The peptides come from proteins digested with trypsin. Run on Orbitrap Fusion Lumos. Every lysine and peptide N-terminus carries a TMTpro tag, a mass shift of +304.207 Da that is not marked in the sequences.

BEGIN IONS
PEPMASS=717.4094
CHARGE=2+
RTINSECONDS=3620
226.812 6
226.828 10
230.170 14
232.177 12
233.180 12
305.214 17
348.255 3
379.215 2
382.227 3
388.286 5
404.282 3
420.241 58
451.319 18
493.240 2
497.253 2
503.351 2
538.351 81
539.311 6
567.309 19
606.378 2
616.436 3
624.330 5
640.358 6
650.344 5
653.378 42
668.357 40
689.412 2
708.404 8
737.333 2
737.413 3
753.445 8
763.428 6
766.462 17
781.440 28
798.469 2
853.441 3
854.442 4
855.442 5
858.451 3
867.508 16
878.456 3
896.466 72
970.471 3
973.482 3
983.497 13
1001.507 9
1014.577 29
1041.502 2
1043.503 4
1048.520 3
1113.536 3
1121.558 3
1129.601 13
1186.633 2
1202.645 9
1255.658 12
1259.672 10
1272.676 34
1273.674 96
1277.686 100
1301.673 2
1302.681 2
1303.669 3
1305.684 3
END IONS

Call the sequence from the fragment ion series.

The precursor m/z of 717.4094 at charge 2+ translates to a neutral mass of 1432.804 Da.

y ladder as read from the C-terminus, with water plus a proton (19.018) as the base:
y1 451.319: +432.301 = K(+304.21)
y2 538.351: +87.032 = S
y3 653.378: +115.027 = D
y4 766.462: +113.084 = L/I
y5 867.508: +101.046 = T
y6 1014.577: +147.069 = F
From the final y ion to the whole peptide (MH+): 419.23 = D with the terminal +304.21

For the b series, read from the N-terminus and start from a proton (1.007):
b1 420.241: +419.234 = D with the terminal +304.21
b2 567.309: +147.068 = F
b3 668.357: +101.048 = T
b4 781.440: +113.083 = L/I
b5 896.466: +115.026 = D
b6 983.497: +87.031 = S
Going from the last b ion to the whole peptide (MH+ minus water): 432.30 = K(+304.21)

The peptide in the match is DFTIDSK, at 1432.806 Da by calculation. The mass differences alone cannot distinguish L from I.

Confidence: very strong, 99%
Matched peaks:
451.319,y(1)
538.351,y(2)
653.378,y(3)
766.462,y(4)
867.508,y(5)
1014.577,y(6)
420.241,b(1)
567.309,b(2)
668.357,b(3)
781.440,b(4)
896.466,b(5)
983.497,b(6)
650.344,b(3)-H2O
763.428,b(4)-H2O
878.456,b(5)-H2O
539.311,a(2)
640.358,a(3)
753.445,a(4)
708.404,precursor-H2O++
305.214,tag ion